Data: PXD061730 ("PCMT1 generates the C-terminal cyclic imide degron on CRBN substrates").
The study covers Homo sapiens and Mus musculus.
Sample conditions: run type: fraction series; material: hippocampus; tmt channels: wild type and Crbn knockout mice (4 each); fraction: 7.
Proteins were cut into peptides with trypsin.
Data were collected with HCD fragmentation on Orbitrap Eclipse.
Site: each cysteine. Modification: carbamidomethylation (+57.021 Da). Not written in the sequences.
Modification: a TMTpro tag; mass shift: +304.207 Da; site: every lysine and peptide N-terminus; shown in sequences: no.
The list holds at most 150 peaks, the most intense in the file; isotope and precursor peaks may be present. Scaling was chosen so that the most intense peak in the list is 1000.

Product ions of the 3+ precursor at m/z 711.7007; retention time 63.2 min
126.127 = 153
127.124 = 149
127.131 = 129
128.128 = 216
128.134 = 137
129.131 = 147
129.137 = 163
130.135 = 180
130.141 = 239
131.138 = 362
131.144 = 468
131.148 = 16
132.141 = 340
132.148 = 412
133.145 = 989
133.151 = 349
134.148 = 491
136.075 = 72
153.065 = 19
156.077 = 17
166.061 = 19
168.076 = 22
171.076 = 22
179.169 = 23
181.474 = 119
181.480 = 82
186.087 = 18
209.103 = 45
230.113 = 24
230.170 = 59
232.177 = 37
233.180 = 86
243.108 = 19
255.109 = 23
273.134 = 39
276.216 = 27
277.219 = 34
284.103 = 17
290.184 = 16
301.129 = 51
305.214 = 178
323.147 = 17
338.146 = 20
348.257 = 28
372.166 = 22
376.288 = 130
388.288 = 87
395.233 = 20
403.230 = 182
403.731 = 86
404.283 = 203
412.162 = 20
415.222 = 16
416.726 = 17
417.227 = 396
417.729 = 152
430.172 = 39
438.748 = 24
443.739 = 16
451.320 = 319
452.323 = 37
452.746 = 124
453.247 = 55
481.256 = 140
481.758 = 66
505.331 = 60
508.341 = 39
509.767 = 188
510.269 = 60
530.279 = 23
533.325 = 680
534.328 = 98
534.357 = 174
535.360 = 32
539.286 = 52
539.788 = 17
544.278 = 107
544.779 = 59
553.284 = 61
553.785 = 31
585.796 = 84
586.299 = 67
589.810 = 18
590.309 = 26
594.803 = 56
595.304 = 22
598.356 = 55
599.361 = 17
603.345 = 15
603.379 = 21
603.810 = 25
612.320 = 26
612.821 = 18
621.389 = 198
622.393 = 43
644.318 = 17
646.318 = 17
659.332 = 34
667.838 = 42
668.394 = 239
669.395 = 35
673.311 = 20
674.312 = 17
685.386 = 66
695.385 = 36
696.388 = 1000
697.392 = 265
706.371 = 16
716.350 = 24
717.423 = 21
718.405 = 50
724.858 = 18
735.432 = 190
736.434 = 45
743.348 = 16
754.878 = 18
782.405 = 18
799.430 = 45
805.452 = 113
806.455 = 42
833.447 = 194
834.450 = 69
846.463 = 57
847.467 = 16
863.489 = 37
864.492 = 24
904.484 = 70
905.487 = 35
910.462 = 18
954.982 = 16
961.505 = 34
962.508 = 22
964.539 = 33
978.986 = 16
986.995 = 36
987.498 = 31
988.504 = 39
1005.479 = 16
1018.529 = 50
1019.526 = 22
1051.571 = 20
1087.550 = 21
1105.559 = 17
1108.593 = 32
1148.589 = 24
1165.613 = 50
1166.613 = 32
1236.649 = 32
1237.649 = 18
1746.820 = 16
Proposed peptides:
- VEYHAGGSTQNSM[+15.9949]K 0.99
PTMs: oxidation on M13; Error: -0.7 ppm; Matched intensity: 86%; Backbone bonds with an ion: 13 of 13; Protein match: Adenosine kinase (Adk, P55264); Species: Mus musculus; Neutral mass: 2132.080 Da; Order not shown by the fragments: none
Peak annotations: 126.127: tag reporter, 127.124: tag reporter, 127.131: tag reporter, 128.128: tag reporter, 128.134: tag reporter, 129.131: tag reporter, 129.137: tag reporter, 130.135: tag reporter, 130.141: tag reporter, 131.138: tag reporter, 131.144: tag reporter, 131.148: tag reporter, 132.141: tag reporter, 132.148: tag reporter, 133.145: tag reporter, 133.151: tag reporter, 134.148: tag reporter, 136.075: imm(Y), 186.087: int. AGG, 209.103: int. HA, 230.113: int. TQ, 243.108: int. QN, 273.134: int. YH-CO, 301.129: int. YH, 305.214: whole tag, 323.147: int. HAGG, 372.166: int. YHA, 376.288: a1, 404.283: b1, 412.162: int. EYH-H2O, 417.227: b4++, 417.729: b4++ M+1, 430.172: int. EYH, 443.739: b5-H2O++, 451.320: y1, 452.323: y1 M+1, 452.746: b5++, 453.247: b5++ M+1, 481.256: b6++, 481.758: b6++ M+1, 505.331: a2, 509.767: b7++, 510.269: b7++ M+1, 533.325: b2, 534.328: b2 M+1, 534.357: y2-CH4SO, 535.360: y2-CH4SO M+1, 544.278: b8-H2O++, 544.779: b8-H2O++ M+1, 553.284: b8++, 553.785: b8++ M+1, 594.803: b9-H2O++, 595.304: b9-H2O++ M+1, 598.356: y2, 599.361: y2 M+1, 603.810: b9++, 621.389: y3-CH4SO, 622.393: y3-CH4SO M+1, 667.838: b10++, 668.394: a3, 669.395: a3 M+1, 685.386: y3, 696.388: b3, 697.392: b3 M+1, 716.350: b11-NH3++, 724.858: b11++, 735.432: y4-CH4SO, 736.434: y4-CH4SO M+1, 782.405: y4-NH3, 799.430: y4, 805.452: a4, 806.455: a4 M+1, 833.447: b4, 834.450: b4 M+1, 863.489: y5-CH4SO, 864.492: y5-CH4SO M+1, 904.484: b5, 905.487: b5 M+1, 910.462: y5-NH3, 961.505: b6, 962.508: b6 M+1, 964.539: y6-CH4SO, 1018.529: b7, 1019.526: b7 M+1, 1051.571: y7-CH4SO, 1087.550: b8-H2O, 1105.559: b8, 1108.593: y8-CH4SO, 1165.613: y9-CH4SO, 1166.613: y9-CH4SO M+1, 1236.649: y10-CH4SO, 1237.649: y10-CH4SO M+1